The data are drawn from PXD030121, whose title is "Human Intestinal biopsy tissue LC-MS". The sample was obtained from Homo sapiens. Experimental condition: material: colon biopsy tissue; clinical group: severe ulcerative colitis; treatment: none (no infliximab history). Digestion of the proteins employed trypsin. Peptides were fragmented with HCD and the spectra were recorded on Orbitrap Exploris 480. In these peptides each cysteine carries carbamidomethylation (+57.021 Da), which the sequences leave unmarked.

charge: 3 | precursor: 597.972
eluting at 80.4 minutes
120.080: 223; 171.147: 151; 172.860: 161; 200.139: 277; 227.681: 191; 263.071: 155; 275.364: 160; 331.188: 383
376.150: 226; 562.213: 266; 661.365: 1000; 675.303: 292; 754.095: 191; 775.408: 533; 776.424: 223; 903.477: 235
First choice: M[+15.9949]DLADLLTQNPELFR 99%
PTMs: oxidation on M1 | Elemental formula: C78H126N20O26S | Monoisotopic mass: 1790.8873 Da | Intensity explained: 71% | Backbone bonds with an ion: 7 of 14 | From protein: Ubiquitin/ISG15-conjugating enzyme E2 L6 (UBE2L6, O14933) | Protein's organism: Homo sapiens | Stretches of unproven order: M1-D2, A4-D5, L7-T8, P11-R15
What each peak is: y5 at 661.365; y5 2+ at 331.188; y6 at 775.408; y7 at 903.477; b2 at 263.071; b3 at 376.150; b5 at 562.213; b6 at 675.303; imm F at 120.080